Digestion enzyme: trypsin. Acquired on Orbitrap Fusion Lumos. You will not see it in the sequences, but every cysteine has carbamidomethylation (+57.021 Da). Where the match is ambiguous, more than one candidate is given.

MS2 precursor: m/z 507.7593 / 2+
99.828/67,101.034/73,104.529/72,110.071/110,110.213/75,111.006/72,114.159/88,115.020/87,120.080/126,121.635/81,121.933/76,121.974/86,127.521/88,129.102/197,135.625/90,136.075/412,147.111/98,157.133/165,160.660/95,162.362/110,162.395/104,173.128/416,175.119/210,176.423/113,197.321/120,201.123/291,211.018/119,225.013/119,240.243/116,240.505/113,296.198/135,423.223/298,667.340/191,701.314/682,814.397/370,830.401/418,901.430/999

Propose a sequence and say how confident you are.
* LSLYDFEK [near certain, 99%]

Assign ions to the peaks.
120.080	immonium F
129.102	y(1)-18
136.075	immonium Y
147.111	y(1)
173.128	a(2)
201.123	b(2)
296.198	b(3)-18
423.223	y(3)
701.314	y(5)
814.397	y(6)
901.430	y(7)